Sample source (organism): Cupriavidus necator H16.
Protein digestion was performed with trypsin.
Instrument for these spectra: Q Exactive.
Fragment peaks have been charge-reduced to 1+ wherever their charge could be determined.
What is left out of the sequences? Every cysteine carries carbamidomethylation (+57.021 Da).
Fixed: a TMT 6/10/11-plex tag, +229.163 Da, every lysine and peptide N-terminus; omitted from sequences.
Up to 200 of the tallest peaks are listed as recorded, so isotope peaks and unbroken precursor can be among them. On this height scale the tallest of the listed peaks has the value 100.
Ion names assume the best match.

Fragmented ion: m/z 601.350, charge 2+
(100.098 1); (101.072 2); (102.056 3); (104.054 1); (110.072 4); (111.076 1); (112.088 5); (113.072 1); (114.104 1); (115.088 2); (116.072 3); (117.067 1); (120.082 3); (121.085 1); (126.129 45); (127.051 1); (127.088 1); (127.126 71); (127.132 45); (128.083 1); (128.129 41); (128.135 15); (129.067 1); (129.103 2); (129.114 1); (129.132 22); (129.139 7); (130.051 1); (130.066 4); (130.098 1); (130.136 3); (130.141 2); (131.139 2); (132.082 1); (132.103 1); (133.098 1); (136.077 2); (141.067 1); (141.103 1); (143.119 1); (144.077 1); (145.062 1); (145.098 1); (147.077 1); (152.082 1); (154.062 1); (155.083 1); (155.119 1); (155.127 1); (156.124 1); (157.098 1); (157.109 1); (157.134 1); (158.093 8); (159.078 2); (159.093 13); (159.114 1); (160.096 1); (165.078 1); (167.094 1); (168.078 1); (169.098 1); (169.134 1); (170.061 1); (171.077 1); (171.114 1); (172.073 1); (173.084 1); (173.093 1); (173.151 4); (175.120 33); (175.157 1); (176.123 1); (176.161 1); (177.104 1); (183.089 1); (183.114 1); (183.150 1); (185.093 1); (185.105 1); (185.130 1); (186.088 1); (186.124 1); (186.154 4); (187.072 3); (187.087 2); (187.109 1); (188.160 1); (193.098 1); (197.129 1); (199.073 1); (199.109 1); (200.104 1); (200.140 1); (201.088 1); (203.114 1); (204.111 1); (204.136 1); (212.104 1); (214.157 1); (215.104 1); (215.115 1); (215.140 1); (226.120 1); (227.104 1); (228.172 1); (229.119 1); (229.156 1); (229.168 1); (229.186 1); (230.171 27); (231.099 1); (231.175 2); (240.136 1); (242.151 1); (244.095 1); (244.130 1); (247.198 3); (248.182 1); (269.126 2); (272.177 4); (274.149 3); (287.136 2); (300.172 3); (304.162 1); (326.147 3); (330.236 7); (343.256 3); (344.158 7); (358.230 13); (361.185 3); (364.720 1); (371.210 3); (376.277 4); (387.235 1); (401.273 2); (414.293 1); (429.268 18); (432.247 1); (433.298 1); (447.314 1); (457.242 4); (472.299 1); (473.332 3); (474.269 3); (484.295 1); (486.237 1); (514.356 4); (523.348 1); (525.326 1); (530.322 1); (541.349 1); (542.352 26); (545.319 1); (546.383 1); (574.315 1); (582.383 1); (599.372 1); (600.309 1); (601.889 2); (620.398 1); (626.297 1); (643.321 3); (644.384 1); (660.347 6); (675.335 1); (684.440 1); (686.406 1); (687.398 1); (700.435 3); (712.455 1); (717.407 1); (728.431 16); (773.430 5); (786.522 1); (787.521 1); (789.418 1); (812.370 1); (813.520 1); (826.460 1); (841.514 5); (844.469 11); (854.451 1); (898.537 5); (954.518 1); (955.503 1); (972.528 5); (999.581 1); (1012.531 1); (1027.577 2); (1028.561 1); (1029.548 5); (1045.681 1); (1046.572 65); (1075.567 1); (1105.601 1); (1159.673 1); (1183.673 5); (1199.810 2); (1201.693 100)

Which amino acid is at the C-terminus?
That is arginine (R).

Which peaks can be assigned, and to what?
y1 +R = 175.120; y2 +E = 304.162; y3 +G = 361.185; y4 +L = 474.269; y5 +W = 660.347; y6 +I = 773.430; y7 +A = 844.469; b1 +Q = 358.230; b2 +A = 429.268; b3 +I = 542.352; b4 +W = 728.431; b5 +L = 841.514; b6 +G = 898.537; b7 +E = 1027.577; y1-H2O = 157.109; y1-NH3 = 158.093; y2-NH3 = 287.136; y3-NH3 = 344.158; y4-NH3 = 457.242; y5-NH3 = 643.321; y7-H2O = 826.460; b3-NH3 = 525.326; a1 = 330.236; a2 = 401.273; a3 = 514.356; a4 = 700.435; a5 = 813.520; a7 = 999.581; precursor = 1201.693; int. AIW = 371.210; int. AIWL = 484.295; int. WLGE = 486.237; imm. Q = 101.072; imm. E = 102.056; imm. R-NH3 = 112.088; imm. R = 129.114; imm. W = 159.093; intact tag = 230.171; reporter ion = 126.129; reporter ion = 127.126; reporter ion = 127.132; reporter ion = 128.129; reporter ion = 128.135; reporter ion = 129.132; reporter ion = 129.139; reporter ion = 130.136; reporter ion = 130.141; reporter ion = 131.139; imm. W 13C = 160.096; y1 13C = 176.123; intact tag 13C = 231.175

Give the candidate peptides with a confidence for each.
QAIWLGER (0.99)

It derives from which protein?
Biotin carboxylase (accC2, Q0K6X4), residues 221 to 228.

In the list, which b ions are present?
b1, b2, b3, b4, b5, b6 and b7.

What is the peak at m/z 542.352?
m/z 542.352 is due to b3, that is, the first 3 residues (QAI), charge 1+.